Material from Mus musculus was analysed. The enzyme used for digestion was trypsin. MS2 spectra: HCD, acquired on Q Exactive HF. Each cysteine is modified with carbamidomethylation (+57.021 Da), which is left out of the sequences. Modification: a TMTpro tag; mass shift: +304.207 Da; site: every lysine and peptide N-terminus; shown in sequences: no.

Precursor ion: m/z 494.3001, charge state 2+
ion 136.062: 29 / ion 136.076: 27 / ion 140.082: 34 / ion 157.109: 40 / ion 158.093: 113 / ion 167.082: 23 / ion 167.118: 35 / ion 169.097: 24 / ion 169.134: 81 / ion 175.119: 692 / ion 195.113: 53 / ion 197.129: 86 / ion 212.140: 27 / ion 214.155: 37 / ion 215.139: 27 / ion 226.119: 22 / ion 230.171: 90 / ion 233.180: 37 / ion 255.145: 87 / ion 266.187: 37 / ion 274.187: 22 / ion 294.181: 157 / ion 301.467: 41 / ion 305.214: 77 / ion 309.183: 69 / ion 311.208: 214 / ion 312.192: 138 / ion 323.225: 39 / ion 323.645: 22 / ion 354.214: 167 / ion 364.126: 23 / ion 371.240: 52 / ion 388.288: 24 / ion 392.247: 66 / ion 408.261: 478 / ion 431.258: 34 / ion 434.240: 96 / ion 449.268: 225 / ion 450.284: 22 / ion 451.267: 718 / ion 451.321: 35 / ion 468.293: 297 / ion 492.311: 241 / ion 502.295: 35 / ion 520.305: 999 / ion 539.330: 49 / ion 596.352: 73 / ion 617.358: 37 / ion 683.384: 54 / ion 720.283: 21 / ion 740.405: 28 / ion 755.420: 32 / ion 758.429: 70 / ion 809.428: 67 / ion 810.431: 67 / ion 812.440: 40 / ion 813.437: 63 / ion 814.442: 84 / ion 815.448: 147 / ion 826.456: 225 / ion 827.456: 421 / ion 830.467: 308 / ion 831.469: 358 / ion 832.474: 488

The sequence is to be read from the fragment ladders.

Taking the precursor at m/z 494.3001 with its charge of 2+, we get a neutral mass of 986.586 Da.

The y-ion series, read from the C-terminus, with a start of 19.018 (water plus a proton):
y1 175.119: +156.101 = R
y2 274.187: +99.068 = V
y3 371.240: +97.053 = P
y4 468.293: +97.053 = P
y5 539.330: +71.037 = A
y6 596.352: +57.022 = G
MH+ minus the last y ion: 391.24 = S with the terminal +304.21

b ladder (N-terminus first), start = proton (1.007):
b1 392.247: +391.240 = S with the terminal +304.21
b2 449.268: +57.021 = G
b3 520.305: +71.037 = A
b4 617.358: +97.053 = P
Gap from the last b ion to MH+ - H2O: 352.22 = a gap of unknown composition

Matched peptide: SGAPPVR. Calculated mass: 986.583 Da.

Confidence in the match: confident, 99%
Fragment annotation: y1 = 175.119, y2 = 274.187, y3 = 371.240, y4 = 468.293, y5 = 539.330, y6 = 596.352, b1 = 392.247, b2 = 449.268, b3 = 520.305, b4 = 617.358, y1-H2O = 157.109, y1-NH3 = 158.093, y3-NH3 = 354.214, y4-H2O = 450.284, y4-NH3 = 451.267, b2-H2O = 431.258, b3-H2O = 502.295, a3 = 492.311, int. PP-CO = 167.118, int. AP = 169.097, int. PV-CO = 169.134, int. PP = 195.113, int. PV = 197.129, int. GAP = 226.119, int. PPV = 294.181, whole tag = 305.214